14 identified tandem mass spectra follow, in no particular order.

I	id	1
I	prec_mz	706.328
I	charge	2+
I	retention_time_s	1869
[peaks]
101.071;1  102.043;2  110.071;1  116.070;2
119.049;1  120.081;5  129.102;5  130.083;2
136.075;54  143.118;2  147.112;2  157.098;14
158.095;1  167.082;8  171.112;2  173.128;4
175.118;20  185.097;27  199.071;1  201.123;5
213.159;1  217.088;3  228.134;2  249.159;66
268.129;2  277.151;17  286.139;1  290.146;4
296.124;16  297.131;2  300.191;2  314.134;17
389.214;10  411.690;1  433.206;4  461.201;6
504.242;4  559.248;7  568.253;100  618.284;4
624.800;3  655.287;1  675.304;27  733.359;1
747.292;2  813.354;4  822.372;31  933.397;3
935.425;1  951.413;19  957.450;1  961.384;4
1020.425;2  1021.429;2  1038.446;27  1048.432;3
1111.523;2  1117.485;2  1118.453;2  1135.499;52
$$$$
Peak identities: y10²⁺ = 568.253 | a2 = 249.159 | immonium Y = 136.075 | y10 = 1135.499 | y7 = 822.372 | y9 = 1038.446 | y6 = 675.304 | y1 = 175.118 | y8 = 951.413 | b2 = 277.151 | internal PSE = 314.134 | internal PSE-H2O = 296.124 | y3 = 389.214 | y10-H2O²⁺ = 559.248 | internal PSEF = 461.201 | immonium F = 120.081 | y5 = 618.284 | y4 = 504.242 | y2 = 290.146 | y11²⁺ = 624.800 | y8-H2O = 933.397 | y9-NH3 = 1021.429 | y10-H2O = 1117.485 | y7²⁺ = 411.690
Top candidate: YLPSEFGNDVDR
Conf.: near certain, 99%
Theoretical neutral mass: 1410.6416 Da
Backbone bonds with an ion: 11 of 11
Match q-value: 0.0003
Neutral mass: 1410.641 Da

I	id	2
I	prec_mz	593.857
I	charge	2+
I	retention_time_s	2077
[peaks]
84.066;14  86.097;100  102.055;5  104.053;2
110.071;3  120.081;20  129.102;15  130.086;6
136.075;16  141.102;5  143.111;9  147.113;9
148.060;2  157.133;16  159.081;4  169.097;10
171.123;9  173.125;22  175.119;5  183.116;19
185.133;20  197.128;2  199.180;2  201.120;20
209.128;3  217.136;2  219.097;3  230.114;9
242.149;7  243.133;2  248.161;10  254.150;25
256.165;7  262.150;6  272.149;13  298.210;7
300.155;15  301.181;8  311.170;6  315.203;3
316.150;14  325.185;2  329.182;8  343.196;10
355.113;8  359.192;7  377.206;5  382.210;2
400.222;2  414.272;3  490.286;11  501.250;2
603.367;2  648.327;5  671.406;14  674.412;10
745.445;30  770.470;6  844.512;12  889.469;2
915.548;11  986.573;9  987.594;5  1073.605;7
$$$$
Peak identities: immonium L/I = 86.097 | y7 = 745.445 | b3-H2O = 254.150 | b2 = 201.120 | b2-H2O = 183.116 | y1-H2O = 129.102 | y8 = 844.512 | y4 = 490.286 | y9 = 915.548 | y6 = 674.412 | b4 = 343.196 | y2 = 248.161 | y1 = 147.113 | internal SAA = 230.114 | y10 = 986.573 | internal SAAV = 329.182 | y11 = 1073.605 | internal AAI = 256.165 | internal AIL = 298.210 | internal AAV = 242.149 | y3-H2O = 359.192 | y1-NH3 = 130.086 | immonium E = 102.055 | y3 = 377.206 | a4 = 315.203 | y5 = 603.367 | b4-H2O = 325.185 | internal LE = 243.133
Top candidate: LSAAVAAILETK
Conf.: near certain, 99%
Theoretical neutral mass: 1185.6969 Da
Backbone bonds with an ion: 11 of 11
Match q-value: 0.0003
Neutral mass: 1185.699 Da

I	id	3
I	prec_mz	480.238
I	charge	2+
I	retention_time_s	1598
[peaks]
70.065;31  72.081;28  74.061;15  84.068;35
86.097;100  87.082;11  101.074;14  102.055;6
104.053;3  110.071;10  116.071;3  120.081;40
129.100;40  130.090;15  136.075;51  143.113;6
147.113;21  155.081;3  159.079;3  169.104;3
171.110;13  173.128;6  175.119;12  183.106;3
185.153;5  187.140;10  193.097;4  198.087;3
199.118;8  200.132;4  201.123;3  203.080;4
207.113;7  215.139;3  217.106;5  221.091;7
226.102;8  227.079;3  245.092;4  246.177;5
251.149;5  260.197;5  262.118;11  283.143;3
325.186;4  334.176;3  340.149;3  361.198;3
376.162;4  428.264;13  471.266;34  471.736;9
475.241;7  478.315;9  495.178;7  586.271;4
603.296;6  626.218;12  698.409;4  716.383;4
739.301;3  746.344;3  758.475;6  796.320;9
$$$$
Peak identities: immonium L/I = 86.097 | y1 = 175.119 | y3 = 475.241 | y4 = 603.296 | y4-NH3 = 586.271 | y5 = 716.383 | b3-NH3 = 340.149 | y2 = 361.198
Top candidate: QDLQNWR
Conf.: near certain, 99%
Theoretical neutral mass: 958.4621 Da
Backbone bonds with an ion: 5 of 6
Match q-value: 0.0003
Neutral mass: 958.461 Da

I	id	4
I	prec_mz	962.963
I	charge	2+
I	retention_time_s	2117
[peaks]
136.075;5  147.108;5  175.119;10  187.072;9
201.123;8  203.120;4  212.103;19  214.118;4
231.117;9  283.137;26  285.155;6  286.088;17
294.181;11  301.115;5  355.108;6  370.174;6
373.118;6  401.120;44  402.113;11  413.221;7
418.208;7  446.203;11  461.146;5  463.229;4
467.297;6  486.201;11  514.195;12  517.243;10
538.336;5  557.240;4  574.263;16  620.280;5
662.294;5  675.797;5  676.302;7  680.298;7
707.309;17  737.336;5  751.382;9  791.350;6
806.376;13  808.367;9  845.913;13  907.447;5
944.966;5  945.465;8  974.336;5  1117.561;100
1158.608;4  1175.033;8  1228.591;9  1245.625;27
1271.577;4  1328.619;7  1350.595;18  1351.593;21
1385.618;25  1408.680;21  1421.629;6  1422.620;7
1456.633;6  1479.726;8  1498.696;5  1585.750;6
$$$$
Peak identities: y10 = 1117.561 | y11 = 1245.625 | internal PNA = 283.137 | y12 = 1408.680 | y6 = 707.309 | internal PNAYQ = 574.263 | y15²⁺ = 845.913 | y7 = 806.376 | b4 = 446.203 | b5 = 517.243 | y1 = 175.119 | y11-NH3 = 1228.591 | b7 = 808.367 | y13 = 1479.726 | a4 = 418.208 | b6 = 680.298 | internal SPNA = 370.174 | y5 = 620.280 | immonium Y = 136.075 | b6-H2O = 662.294
Top candidate: FSPNAYQPTIVSGSWDR
Conf.: near certain, 99%
Theoretical neutral mass: 1923.9115 Da
Backbone bonds with an ion: 9 of 16
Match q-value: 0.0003
Neutral mass: 1923.911 Da

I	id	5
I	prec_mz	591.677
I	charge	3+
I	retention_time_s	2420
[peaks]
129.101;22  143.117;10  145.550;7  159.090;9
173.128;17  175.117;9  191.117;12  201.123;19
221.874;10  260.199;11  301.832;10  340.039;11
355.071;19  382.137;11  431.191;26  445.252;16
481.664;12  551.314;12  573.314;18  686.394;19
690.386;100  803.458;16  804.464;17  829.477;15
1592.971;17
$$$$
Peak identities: y6 = 690.386 | internal PAFD = 431.191 | y1-H2O = 129.101 | b2 = 201.123 | a2 = 173.128 | y7 = 803.458 | y2 = 260.199
Top candidate: LSQTLTNVIIPAFDIK
Conf.: very likely, 90%
Theoretical neutral mass: 1772.0084 Da
Backbone bonds with an ion: 4 of 15
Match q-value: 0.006
Neutral mass: 1772.009 Da

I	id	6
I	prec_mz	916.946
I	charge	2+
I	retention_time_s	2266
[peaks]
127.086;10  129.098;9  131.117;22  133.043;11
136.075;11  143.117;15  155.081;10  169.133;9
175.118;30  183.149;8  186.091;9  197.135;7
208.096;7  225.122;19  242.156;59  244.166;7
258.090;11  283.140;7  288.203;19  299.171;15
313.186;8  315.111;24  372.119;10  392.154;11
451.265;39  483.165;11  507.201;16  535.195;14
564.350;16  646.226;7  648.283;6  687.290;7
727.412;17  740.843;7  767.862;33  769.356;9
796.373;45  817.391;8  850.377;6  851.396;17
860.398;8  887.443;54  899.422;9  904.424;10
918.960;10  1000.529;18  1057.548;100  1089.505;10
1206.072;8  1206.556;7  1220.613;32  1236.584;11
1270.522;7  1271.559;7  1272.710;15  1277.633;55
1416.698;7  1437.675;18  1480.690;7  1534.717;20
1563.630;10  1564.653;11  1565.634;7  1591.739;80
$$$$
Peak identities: y8 = 1057.548 | y13 = 1591.739 | y10 = 1277.633 | y6 = 887.443 | y13²⁺ = 796.373 | y3 = 451.265 | y12²⁺ = 767.862 | y9 = 1220.613 | y1 = 175.118 | internal GPC(cam) = 315.111 | y12 = 1534.717 | y2 = 288.203 | b2-NH3 = 225.122 | y7 = 1000.529 | y11 = 1437.675 | y5 = 727.412 | y4 = 564.350 | b3 = 299.171 | internal PC(cam)GYG = 535.195 | immonium C(cam) = 133.043 | internal PC(cam) = 258.090 | immonium Y = 136.075 | internal GP = 155.081 | internal GP-CO = 127.086 | y14²⁺ = 860.398 | internal QGP = 283.140 | internal PC(cam)GYGI = 648.283
Top candidate: IQGPC(cam)GYGIC(cam)YLYLR
Conf.: near certain, 99%
Theoretical neutral mass: 1831.8749 Da
Backbone bonds with an ion: 14 of 14
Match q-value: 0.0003
Neutral mass: 1831.877 Da

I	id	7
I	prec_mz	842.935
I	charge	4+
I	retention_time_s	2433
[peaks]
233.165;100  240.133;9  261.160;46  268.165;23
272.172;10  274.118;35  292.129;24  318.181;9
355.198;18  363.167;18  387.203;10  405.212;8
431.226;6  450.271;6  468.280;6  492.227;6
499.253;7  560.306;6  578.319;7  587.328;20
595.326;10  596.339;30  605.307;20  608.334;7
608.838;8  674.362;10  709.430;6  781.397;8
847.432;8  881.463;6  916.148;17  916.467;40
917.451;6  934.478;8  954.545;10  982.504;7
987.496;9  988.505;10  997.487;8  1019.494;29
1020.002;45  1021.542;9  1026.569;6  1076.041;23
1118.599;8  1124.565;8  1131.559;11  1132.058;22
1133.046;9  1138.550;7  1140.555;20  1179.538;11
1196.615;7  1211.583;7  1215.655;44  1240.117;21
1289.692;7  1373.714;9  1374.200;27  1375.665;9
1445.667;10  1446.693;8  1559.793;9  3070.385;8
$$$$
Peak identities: a2 = 233.165 | b2 = 261.160 | y19²⁺ isotope = 1020.002 | y8 = 916.467 | internal GSF-H2O = 274.118 | internal PAVSIQ = 596.339 | y19²⁺ = 1019.494 | internal GSF = 292.129 | internal PAV = 268.165 | y20²⁺ = 1076.041 | y21-NH3²⁺ isotope = 1132.058 | y23²⁺ = 1240.117 | y5 = 587.328 | b6-H2O = 605.307 | internal PAVS = 355.198 | internal GSFA = 363.167 | y26³⁺ = 916.148 | y21-NH3²⁺ = 1131.559 | y2 = 272.172 | y13 = 1445.667 | b4-H2O = 387.203 | y6 = 674.362 | y9 isotope = 988.505 | y26²⁺ = 1373.714 | internal APA = 240.133 | y9 = 987.496 | b3 = 318.181 | y10 = 1124.565 | b4 = 405.212 | y11 = 1211.583 | y22²⁺ = 1196.615 | internal PAVSI = 468.280
Top candidate: FLGSFAPAVSIQIGDLGHLAYSHANQSPFAPR
Conf.: near certain, 99%
Theoretical neutral mass: 3367.7102 Da
Backbone bonds with an ion: 16 of 31
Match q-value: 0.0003
Neutral mass: 3367.711 Da

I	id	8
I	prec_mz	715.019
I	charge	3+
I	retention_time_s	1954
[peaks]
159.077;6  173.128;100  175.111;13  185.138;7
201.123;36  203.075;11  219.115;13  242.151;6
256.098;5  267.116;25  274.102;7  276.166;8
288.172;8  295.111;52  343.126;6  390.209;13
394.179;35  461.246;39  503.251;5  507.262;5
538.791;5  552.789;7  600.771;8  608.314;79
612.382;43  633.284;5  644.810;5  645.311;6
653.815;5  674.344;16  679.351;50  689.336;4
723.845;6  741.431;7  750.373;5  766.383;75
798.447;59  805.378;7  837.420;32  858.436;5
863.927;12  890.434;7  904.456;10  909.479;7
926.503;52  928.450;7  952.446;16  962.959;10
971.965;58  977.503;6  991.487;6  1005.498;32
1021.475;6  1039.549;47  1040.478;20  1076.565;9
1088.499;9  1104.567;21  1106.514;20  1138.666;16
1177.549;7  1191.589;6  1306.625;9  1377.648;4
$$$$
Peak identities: a2 = 173.128 | y5 = 608.314 | y7 = 766.383 | y18²⁺ = 971.965 | y6 = 679.351 | y4 = 461.246 | b2 = 201.123 | b9 = 1005.498 | y8 = 837.420 | b10 = 1104.567 | b6 = 674.344 | y9 = 952.446 | y3 = 390.209 | y16²⁺ = 863.927 | y18-H2O²⁺ = 962.959 | b12 = 1306.625 | a10 = 1076.565 | y2 = 276.166 | b10²⁺ = 552.789 | internal SDA = 274.102 | y17²⁺ = 928.450 | y10-H2O = 1021.475 | internal AS = 159.077 | a9 = 977.503 | b11 = 1191.589 | b12-H2O²⁺ isotope = 645.311 | b14-H2O²⁺ = 723.845 | internal PSFVSD = 633.284 | b12-H2O²⁺ = 644.810 | b9²⁺ = 503.251 | b12²⁺ = 653.815 | b8 = 858.436 | b13²⁺ = 689.336
Top candidate: SLSETRPSFVSDASAFANTR
Conf.: near certain, 99%
Theoretical neutral mass: 2142.0342 Da
Backbone bonds with an ion: 15 of 19
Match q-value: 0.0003
Neutral mass: 2142.035 Da

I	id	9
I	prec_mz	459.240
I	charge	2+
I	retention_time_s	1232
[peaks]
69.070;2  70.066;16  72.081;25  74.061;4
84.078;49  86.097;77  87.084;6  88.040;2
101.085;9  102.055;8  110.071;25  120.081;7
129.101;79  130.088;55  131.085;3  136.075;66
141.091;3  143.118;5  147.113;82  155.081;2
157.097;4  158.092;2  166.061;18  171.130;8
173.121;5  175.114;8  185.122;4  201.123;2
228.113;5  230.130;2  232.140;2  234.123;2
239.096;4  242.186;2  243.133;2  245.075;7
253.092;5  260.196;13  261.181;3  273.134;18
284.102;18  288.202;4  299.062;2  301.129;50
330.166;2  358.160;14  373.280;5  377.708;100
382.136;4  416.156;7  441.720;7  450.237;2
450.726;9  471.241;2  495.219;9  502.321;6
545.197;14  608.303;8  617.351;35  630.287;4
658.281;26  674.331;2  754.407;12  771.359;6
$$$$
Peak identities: y6²⁺ = 377.708 | y1 = 147.113 | y1-H2O = 129.101 | immonium L/I = 86.097 | immonium Y = 136.075 | y1-NH3 = 130.088 | b2 = 301.129 | y5 = 617.351 | b5 = 658.281 | immonium H = 110.071 | a2 = 273.134 | internal DEL = 358.160 | b4 = 545.197 | y2 = 260.196 | y6 = 754.407 | internal HDEL = 495.219 | p-NH3²⁺ = 450.726 | immonium E = 102.055 | b3 = 416.156 | internal DE = 245.075 | y4 = 502.321 | b6 = 771.359 | y3 = 373.280 | internal HD = 253.092 | a5 = 630.287 | internal HDE = 382.136 | immonium D = 88.040 | y2-H2O = 242.186 | p-H2O²⁺ = 450.237 | internal DELI = 471.241 | internal EL = 243.133
Top candidate: YHDELIK
Conf.: near certain, 99%
Theoretical neutral mass: 916.4654 Da
Backbone bonds with an ion: 6 of 6
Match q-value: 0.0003
Neutral mass: 916.465 Da

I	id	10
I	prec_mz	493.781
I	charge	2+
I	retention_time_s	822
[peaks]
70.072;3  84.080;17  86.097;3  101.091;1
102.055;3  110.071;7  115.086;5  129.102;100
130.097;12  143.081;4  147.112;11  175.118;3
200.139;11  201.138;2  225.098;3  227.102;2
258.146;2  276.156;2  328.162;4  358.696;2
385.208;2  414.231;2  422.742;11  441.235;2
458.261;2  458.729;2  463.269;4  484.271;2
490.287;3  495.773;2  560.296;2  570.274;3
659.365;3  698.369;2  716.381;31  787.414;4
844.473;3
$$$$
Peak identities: immonium K-NH3 = 84.080 | b2 = 200.139 | immonium H = 110.071 | y6 = 787.414 | y1 = 175.118 | y5 = 659.365 | y4 = 560.296 | y7²⁺ = 458.261 | y6-H2O²⁺ = 385.208 | y3-H2O = 441.235
Top candidate: AKQVTFHR
Conf.: very likely, 90%
Theoretical neutral mass: 985.5457 Da
Backbone bonds with an ion: 5 of 7
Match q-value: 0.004
Neutral mass: 985.547 Da

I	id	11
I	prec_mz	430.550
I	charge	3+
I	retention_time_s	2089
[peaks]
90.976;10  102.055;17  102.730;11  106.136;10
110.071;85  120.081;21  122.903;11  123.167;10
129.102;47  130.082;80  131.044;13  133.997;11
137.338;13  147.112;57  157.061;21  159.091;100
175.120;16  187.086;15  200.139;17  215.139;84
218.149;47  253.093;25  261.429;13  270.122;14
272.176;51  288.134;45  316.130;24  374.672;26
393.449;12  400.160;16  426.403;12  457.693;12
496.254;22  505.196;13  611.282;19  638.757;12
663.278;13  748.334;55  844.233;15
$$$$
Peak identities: immonium W = 159.091 | immonium H = 110.071 | a2 = 215.139 | y1 = 147.112 | y6 = 748.334 | y2 = 218.149 | y1-H2O = 129.102 | y6²⁺ = 374.672 | internal HD = 253.093 | y4 = 496.254 | immonium F = 120.081 | y5 = 611.282 | immonium E = 102.055 | y2-H2O = 200.139 | internal HDF = 400.160
Top candidate: LEWIHDFMAK
Conf.: near certain, 99%
Theoretical neutral mass: 1288.6274 Da
Backbone bonds with an ion: 5 of 9
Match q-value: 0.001
Neutral mass: 1288.628 Da

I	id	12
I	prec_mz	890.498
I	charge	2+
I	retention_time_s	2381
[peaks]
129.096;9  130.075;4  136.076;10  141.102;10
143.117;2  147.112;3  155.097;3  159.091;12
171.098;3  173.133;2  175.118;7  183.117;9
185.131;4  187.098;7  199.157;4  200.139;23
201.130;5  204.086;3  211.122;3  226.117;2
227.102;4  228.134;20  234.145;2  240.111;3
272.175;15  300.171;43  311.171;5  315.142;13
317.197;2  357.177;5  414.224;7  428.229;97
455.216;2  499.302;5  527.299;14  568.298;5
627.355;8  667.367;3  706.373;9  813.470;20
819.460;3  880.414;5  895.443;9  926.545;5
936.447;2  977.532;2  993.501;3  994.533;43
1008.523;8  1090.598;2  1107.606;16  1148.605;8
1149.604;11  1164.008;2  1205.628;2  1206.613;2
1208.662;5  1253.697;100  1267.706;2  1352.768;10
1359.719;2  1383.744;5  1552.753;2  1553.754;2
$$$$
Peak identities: y11 = 1253.697 | b3 = 428.229 | b2 = 300.171 | internal QV-CO = 200.139 | y7 = 813.470 | internal QV = 228.134 | a2 = 272.175 | b4 = 527.299 | internal WQ = 315.142 | immonium W = 159.091 | y12 = 1352.768 | y11²⁺ = 627.355 | internal PEEVL = 568.298 | y8 = 926.545 | a4 = 499.302 | internal PE = 227.102 | y1 = 147.112 | internal PEEVLV = 667.367 | internal PEEV = 455.216
Top candidate: LWQVPETLPEEVLVK
Conf.: very likely, 90%
Theoretical neutral mass: 1778.9818 Da
Backbone bonds with an ion: 6 of 14
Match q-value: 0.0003
Neutral mass: 1778.981 Da

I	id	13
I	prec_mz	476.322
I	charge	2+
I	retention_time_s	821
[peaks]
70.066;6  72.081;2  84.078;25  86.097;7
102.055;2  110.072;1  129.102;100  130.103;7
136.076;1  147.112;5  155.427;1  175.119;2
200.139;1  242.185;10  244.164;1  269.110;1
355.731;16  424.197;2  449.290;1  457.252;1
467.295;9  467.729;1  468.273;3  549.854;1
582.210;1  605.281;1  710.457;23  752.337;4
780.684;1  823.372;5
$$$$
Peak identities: y1-H2O = 129.102 | y6 = 710.457 | y6²⁺ = 355.731 | b2 = 242.185 | internal PLKQ = 467.295 | immonium L/I = 86.097 | immonium P = 70.066 | y1 = 147.112 | y2 = 244.164
Top candidate: LKPLKQPK
Conf.: very likely, 90%
Theoretical neutral mass: 950.6277 Da
Backbone bonds with an ion: 3 of 7
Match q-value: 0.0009
Neutral mass: 950.629 Da

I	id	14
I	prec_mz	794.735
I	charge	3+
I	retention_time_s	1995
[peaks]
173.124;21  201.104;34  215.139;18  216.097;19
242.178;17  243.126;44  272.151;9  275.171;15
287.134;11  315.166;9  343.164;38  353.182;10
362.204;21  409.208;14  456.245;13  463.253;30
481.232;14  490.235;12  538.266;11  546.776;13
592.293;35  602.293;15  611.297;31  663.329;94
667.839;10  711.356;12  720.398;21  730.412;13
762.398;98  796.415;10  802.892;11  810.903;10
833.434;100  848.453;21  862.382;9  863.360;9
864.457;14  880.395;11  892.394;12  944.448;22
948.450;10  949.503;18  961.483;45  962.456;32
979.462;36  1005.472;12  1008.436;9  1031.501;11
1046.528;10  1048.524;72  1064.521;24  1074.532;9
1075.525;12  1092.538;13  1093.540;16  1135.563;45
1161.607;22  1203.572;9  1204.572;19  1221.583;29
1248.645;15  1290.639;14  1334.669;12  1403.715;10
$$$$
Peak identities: y9 = 833.434 | y8 = 762.398 | y7 = 663.329 | y11 = 1048.524 | y10 = 961.483 | b10 = 979.462 | y6 = 592.293 | b12²⁺ = 611.297 | y5 = 463.253 | b12 = 1221.583 | y12 = 1161.607 | y4 = 362.204 | internal SQ = 216.097 | b12-NH3 = 1204.572 | b11 isotope = 1093.540 | b12-H2O²⁺ = 602.293 | y3 = 275.171 | y13 = 1290.639 | b10-H2O²⁺ = 481.232 | b11 = 1092.538 | b11²⁺ = 546.776 | b11-NH3 = 1075.525 | b10²⁺ = 490.235 | b14²⁺ = 711.356 | b13 = 1334.669 | b9 = 880.395 | y11-NH3 = 1031.501 | internal SQA = 287.134 | b11-NH3²⁺ = 538.266 | b13²⁺ = 667.839 | b16²⁺ = 810.903 | b12-H2O = 1203.572 | b9-H2O = 862.382 | b11-H2O = 1074.532 | b9-NH3 = 863.360
Top candidate: QNPSHGTASVLELSQAVAETSGAK
Conf.: near certain, 99%
Theoretical neutral mass: 2381.1823 Da
Backbone bonds with an ion: 13 of 23
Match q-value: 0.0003
Neutral mass: 2381.183 Da

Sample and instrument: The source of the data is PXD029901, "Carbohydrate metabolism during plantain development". The sample was prepared from Musa AAB Group. The sample: material: fruit pulp; extract: phenol extraction, ammonium acetate precipitation, tryptic digest. Protease for the digest: trypsin. The experiment used Q Exactive as its mass spectrometer.